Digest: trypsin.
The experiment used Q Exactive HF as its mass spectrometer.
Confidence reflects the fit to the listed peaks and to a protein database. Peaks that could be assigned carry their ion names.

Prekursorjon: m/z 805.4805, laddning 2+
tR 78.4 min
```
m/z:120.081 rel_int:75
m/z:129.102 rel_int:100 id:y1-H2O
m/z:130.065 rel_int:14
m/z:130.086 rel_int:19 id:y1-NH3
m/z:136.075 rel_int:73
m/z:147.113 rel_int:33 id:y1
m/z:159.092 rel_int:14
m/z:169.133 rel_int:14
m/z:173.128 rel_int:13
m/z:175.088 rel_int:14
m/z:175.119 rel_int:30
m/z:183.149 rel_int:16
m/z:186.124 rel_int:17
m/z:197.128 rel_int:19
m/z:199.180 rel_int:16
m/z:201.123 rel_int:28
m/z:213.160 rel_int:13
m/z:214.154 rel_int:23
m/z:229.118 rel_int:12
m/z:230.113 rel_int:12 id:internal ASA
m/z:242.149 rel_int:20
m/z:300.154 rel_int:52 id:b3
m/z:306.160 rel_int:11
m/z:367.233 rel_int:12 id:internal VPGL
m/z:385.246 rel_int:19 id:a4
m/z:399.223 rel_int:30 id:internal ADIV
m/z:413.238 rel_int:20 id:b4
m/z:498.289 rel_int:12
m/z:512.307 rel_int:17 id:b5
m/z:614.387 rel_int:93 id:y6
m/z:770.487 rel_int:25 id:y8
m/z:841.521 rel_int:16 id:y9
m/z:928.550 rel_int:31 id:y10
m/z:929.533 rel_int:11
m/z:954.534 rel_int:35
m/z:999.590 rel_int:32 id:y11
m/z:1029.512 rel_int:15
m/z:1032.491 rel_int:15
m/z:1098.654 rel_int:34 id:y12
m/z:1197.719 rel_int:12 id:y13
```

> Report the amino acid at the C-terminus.
Lysine (K)

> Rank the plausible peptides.
LADIVVASAGVPGLVTK (0.98)

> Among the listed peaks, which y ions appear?
y1, y6, y8, y9, y10, y11, y12 and y13.

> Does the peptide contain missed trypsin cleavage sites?
No.